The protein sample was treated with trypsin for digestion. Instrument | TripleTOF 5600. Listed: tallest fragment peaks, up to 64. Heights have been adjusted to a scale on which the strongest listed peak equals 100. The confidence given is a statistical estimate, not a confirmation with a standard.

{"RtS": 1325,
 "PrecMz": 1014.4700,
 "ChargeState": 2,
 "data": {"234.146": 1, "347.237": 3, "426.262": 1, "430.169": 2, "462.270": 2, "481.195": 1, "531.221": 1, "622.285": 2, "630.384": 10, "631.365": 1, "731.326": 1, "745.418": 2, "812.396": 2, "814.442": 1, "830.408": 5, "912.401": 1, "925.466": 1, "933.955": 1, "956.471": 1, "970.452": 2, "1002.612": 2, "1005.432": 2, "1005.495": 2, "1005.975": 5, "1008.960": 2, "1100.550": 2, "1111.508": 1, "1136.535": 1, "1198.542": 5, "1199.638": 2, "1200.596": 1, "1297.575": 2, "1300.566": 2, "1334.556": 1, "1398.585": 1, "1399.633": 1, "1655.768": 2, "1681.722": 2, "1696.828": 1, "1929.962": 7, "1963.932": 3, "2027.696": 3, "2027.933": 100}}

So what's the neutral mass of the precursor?
The calculation (m/z − 1.00728) × 2 returns 2026.925 Da.

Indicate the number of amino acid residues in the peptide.
Its length is 19 residues.

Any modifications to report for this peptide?
Yes (oxidation on M1 and phosphorylation on S12).

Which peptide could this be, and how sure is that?
- M[+15.9949]PQGTSLVSAQS[+79.9663]DPSVLSK: 99%

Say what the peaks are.
2027.933 -> precursor; 630.384 -> y6; 1198.542 -> y11; 830.408 -> b8; 1005.975 -> precursor-NH3++; 1100.550 -> y11-H3PO4; 745.418 -> y7; 1681.722 -> b16; 1300.566 -> b13-H3PO4; 812.396 -> b8-H2O; 430.169 -> b4; 1199.638 -> y12-H3PO4; 1655.768 -> y16; 970.452 -> b10-H2O; 731.326 -> b7; 234.146 -> y2; 912.401 -> y8; 1111.508 -> y10; 1398.585 -> b13; 531.221 -> b5; 814.442 -> y8-H3PO4; 1696.828 -> b17-H3PO4

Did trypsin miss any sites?
Count: 0.

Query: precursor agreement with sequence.
The calculated m/z comes out at 1014.4714, for an error of -1.4 ppm.

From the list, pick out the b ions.
b4, b5, b7, b8, b13 and b16.